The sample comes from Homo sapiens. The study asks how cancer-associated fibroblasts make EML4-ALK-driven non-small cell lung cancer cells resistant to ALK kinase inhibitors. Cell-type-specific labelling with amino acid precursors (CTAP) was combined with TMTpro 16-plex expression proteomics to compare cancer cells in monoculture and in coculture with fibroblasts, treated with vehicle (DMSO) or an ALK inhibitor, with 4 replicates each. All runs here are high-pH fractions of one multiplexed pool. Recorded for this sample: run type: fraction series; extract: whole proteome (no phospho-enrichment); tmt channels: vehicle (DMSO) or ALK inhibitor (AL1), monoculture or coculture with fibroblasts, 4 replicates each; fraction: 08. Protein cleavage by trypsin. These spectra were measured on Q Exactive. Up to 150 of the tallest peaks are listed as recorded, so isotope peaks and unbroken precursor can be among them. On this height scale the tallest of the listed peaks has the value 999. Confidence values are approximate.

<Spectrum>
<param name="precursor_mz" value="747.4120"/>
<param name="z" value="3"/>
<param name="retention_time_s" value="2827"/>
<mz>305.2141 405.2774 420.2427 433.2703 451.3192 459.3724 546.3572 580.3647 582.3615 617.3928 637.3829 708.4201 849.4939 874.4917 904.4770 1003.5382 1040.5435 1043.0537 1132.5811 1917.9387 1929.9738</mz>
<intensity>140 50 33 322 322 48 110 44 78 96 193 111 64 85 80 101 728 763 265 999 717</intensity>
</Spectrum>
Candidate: [+304.2071]-QLAEQEELERQMK[+304.2071]
Certainty: 99%
PTMs: a TMTpro tag on the N-terminus and a TMTpro tag on K13; Formula: C83[13C]14H164N22[15N]4O31S; Calculated monoisotopic mass: 2239.2128 Da; Precursor error: +0.6 ppm; Bonds covered: 8 of 12; Protein: Switch-associated protein 70 (SWAP70, Q9UH65); Protein positions: 330-342; Protein's organism: Homo sapiens; Neutral mass: 2239.214 Da
Assignments: 305.2141 tag ion, 405.2774 a1, 433.2703 b1, 451.3192 y1, 546.3572 b2, 582.3615 y2, 617.3928 b3, 849.4939 y4-17, 874.4917 b5, 904.4770 y12(2+), 1003.5382 b6, 1132.5811 b7